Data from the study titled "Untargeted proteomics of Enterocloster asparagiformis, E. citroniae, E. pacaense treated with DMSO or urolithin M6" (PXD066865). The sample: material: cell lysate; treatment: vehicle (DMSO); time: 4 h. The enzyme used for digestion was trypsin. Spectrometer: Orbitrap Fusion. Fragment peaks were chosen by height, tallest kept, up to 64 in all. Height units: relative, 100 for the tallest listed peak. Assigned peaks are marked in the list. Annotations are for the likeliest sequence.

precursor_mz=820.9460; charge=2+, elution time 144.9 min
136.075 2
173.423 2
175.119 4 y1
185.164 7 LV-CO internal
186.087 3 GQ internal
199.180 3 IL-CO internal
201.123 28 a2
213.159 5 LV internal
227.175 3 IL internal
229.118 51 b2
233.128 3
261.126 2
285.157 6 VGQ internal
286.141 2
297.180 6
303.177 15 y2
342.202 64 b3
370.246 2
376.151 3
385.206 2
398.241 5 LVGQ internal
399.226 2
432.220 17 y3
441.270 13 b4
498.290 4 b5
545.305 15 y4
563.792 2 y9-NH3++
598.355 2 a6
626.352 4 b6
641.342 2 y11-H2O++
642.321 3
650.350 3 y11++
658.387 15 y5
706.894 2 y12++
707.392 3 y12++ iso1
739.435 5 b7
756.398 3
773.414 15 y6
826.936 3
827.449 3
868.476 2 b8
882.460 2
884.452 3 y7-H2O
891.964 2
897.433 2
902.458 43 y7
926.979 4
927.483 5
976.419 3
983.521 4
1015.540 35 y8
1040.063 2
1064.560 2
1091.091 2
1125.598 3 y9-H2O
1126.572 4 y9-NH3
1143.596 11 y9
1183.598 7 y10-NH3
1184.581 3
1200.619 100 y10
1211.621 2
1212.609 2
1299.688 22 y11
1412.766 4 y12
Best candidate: DILVGQIEDIIEQR
Conf.: very strong, 99%
PTMs: none; Theoretical neutral mass: 1639.8781 Da; Mass error: -0.4 ppm; Bonds covered: 12 of 13; Source protein: Phenylalanine--tRNA ligase beta subunit (pheT, A0ABV1DFG8); Residues: 733-746; Species: Enterocloster hominis; Observed mass: 1639.877 Da